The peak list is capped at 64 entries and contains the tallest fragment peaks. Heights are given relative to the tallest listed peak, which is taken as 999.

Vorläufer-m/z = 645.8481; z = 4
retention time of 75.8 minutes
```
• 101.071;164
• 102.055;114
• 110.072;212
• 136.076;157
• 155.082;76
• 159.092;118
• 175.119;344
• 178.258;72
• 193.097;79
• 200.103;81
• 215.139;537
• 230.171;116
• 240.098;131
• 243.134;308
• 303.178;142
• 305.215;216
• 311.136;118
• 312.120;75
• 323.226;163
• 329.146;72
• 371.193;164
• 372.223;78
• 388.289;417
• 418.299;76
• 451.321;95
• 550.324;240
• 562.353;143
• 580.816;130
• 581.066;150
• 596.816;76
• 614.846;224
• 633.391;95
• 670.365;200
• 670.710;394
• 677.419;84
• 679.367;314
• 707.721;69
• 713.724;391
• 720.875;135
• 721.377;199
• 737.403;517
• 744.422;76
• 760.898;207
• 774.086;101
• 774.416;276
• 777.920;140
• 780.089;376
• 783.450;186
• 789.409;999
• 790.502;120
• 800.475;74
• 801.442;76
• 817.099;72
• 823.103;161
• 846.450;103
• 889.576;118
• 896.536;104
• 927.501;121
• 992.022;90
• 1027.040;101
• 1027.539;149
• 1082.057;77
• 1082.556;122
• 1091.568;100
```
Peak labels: 101.071 imm(Q); 102.055 imm(E); 136.076 imm(Y); 159.092 imm(W); 175.119 y1; 200.103 QA internal; 215.139 a2; 243.134 b2; 305.215 tag ion; 311.136 EQA-H2O internal; 329.146 EQA internal; 371.193 b3; 550.324 y8^2+; 562.353 EK[TMTpro] internal; 614.846 y9^2+; 633.391 AEK[TMTpro] internal; 670.365 y5-NH3; 670.710 y13^3+; 679.367 y10^2+; 713.724 y14^3+; 737.403 y15^3+; 760.898 y11^2+; 780.089 y16^3+; 783.450 y6-NH3; 789.409 y12^2+; 800.475 y6; 823.103 y17^3+; 896.536 y7-NH3
Interpretation: LEQAEK[TMTpro]GYEEWLLNEIRR
Confidence: 99%
Modified residues: a TMTpro tag on K6 | Chemical formula: C109[13C]7H183N29[15N]2O35 | Calculated monoisotopic mass: 2579.3668 Da | Mass error: -1.4 ppm | Intensity explained: 61% | Backbone bonds with an ion: 12 of 17 | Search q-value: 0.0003 | Measured neutral mass: 2579.363 Da | Stretches of unproven order: W11-L12, L13-R17

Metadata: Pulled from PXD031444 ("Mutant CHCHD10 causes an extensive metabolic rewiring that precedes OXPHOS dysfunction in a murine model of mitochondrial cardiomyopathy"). Sample from Mus musculus. Protein digestion was performed with trypsin. MS/MS on Orbitrap Fusion Lumos, fragmentation by HCD.